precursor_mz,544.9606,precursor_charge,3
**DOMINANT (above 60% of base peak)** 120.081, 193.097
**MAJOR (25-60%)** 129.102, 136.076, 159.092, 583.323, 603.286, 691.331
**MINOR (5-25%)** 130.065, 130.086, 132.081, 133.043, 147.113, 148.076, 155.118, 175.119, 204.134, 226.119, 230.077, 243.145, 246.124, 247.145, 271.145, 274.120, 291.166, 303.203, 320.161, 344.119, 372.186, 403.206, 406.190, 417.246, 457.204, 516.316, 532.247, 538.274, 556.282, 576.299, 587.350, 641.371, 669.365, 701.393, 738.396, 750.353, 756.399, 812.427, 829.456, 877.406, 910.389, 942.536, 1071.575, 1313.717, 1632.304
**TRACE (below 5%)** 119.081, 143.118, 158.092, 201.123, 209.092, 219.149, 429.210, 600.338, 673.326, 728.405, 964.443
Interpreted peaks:
a1	193.097
y1-H2O	129.102
imm(Y)	136.076
y1	147.113
y7	701.393
y1-NH3	130.086
y4	417.246
y6	587.350
y5	516.316
y8	829.456
y10	1071.575
y9	942.536
y3	303.203
y12	1313.717
int NKE	372.186
b2	320.161
y8-NH3	812.427
b5-H2O	673.326
y11(2+)	600.338
Rank 1: [Carbamidomethyl]-YVNKEIQNAVNGVK 75%

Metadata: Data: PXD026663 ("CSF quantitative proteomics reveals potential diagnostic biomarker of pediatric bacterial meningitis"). Sample origin: Homo sapiens. Sample conditions: material: cerebrospinal fluid. The digesting enzyme was trypsin. Mass spectrometer used: Q Exactive. Fragments with a clear isotope pattern were recalculated as singly charged ions.